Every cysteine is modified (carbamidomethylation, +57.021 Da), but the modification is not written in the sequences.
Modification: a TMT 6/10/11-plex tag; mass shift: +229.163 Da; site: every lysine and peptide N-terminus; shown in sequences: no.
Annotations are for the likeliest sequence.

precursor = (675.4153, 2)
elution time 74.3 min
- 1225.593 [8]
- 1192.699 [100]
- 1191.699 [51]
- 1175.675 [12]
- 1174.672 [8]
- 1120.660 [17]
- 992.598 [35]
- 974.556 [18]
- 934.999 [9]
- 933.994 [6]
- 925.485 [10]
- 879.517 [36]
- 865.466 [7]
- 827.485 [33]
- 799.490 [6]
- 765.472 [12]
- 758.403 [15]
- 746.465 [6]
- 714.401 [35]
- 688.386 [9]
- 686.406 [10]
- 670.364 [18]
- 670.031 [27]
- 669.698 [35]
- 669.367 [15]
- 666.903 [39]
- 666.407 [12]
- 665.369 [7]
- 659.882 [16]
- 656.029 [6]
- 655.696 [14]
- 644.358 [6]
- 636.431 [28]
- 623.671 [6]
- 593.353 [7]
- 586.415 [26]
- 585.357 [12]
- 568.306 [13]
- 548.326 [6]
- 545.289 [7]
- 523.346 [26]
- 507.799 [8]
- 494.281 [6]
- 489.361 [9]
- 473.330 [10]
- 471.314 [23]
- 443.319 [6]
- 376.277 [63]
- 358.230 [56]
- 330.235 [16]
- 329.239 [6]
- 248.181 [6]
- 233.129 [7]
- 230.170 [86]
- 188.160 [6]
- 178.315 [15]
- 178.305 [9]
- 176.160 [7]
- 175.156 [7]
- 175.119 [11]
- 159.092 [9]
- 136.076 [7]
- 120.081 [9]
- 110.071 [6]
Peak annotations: y1 +K at 376.28 | y2 +F at 523.35 | y3 +L at 636.43 | y4 +E at 765.47 | y5 +N at 879.52 | y6 +I at 992.60 | b1 +Q at 358.23 | b2 +I at 471.31 | b3 +N at 585.36 | b4 +E at 714.40 | b5 +L at 827.49 | b6 +F at 974.56 | a1 at 330.24 | a2 at 443.32 | a4 at 686.41 | a5 at 799.49 | parent-H2O++ at 666.41 | parent-NH3++ at 666.90 | imm(F) at 120.08 | whole tag at 230.17
Sequences that fit:
1. QINELFK | 0.99
PTMs: only the fixed ones
Chemical formula: C57[13C]8H106N12[15N]2O16
Theoretical neutral mass: 1348.8120 Da
Precursor error: +3.0 ppm
Matched intensity: 49%

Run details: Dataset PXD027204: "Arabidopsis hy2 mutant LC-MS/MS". Sample organism: Arabidopsis thaliana. Recorded for this sample: strain: Col-4; material: seedlings; genotype: wild type; medium: half-strength Murashige and Skoog, 1% sucrose, agar; fraction: 5. Enzymatic digestion was performed using trypsin. Note that the data were acquired on Orbitrap Fusion Lumos with HCD fragmentation.